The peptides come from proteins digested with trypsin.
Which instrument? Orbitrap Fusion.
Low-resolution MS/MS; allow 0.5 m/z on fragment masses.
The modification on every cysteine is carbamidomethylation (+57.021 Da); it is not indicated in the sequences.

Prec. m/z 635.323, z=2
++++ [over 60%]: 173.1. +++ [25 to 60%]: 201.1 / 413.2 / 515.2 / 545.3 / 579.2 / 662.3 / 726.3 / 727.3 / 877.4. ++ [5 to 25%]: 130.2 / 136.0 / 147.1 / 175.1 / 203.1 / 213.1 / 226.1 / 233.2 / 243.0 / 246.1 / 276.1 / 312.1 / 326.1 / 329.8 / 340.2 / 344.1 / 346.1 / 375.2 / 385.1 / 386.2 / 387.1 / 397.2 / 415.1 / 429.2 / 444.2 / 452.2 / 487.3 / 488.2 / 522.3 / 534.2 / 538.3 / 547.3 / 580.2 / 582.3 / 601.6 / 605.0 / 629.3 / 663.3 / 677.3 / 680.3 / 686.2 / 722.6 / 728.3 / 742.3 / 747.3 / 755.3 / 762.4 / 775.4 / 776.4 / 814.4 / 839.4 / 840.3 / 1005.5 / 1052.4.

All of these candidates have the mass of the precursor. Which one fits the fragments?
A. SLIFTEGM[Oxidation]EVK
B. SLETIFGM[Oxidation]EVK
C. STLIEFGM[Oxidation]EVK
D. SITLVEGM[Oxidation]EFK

Answer B: SLETIFGM[Oxidation]EVK.

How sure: confident, 99%
Peak labels: y(1) = 147.1, y(2) = 246.1, y(3) = 375.2, y(4) = 522.3, y(5) = 579.2, y(6) = 726.3, y(7) = 839.4, b(2) = 201.1, b(3)-H2O = 312.1, b(4)-H2O = 413.2, b(8)-H2O = 877.4, a(2) = 173.1